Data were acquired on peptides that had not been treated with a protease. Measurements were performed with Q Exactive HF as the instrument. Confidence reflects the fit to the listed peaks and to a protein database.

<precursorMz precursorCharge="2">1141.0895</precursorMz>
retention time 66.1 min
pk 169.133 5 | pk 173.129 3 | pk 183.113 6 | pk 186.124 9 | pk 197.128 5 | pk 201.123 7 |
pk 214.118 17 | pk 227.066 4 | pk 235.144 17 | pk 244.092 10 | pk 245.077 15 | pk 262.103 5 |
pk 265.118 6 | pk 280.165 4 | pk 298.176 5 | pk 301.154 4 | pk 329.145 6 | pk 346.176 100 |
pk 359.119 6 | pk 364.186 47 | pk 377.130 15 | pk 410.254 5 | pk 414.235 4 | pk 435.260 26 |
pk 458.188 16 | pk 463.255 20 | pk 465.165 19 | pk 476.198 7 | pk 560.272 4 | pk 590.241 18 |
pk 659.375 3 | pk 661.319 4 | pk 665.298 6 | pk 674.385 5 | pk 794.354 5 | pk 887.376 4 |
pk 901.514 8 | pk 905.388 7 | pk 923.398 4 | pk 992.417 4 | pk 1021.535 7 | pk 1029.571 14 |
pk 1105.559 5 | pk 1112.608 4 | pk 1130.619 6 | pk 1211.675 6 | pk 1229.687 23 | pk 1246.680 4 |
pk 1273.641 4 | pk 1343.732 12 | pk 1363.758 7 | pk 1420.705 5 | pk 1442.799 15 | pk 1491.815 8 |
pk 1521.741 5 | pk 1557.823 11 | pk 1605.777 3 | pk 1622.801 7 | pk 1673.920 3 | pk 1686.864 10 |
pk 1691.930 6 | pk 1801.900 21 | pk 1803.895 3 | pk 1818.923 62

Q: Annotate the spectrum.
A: 346.18 [b3-H2O], 1818.92 [y16], 364.19 [b3], 435.26 [a4], 1801.90 [y16-NH3], 463.26 [b4], 590.24 [y5], 214.12 [internal VN], 458.19 [y4-H2O], 245.08 [y2-NH3], 377.13 [y3], 244.09 [y2-H2O], 186.12 [internal VN-CO], 1491.82 [b13], 1363.76 [b12], 1622.80 [y14], 201.12 [b2], 476.20 [y4], 183.11 [b2-H2O], 329.15 [internal NVD], 1691.93 [b15], 265.12 [internal TY], 359.12 [y3-H2O], 1521.74 [y13], 298.18 [internal PVT], 262.10 [y2], 197.13 [internal VP], 169.13 [internal VP-CO], 674.39 [internal PVTTFK], 1420.71 [y12], 280.17 [internal PVT-H2O], 1273.64 [y11], 414.24 [internal TVNV], 173.13 [a2], 1673.92 [b15-H2O], 659.38 [b6], 1605.78 [y14-NH3]

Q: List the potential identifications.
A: VTYVPVTTFKNLQTVNVDEN (very strong)

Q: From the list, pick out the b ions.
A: b2, b3, b4, b6, b12, b13 and b15.

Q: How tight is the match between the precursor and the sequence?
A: The calculated m/z is 1141.0892, so the error is +0.3 ppm.

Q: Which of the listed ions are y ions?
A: y2, y3, y4, y5, y11, y12, y13, y14 and y16.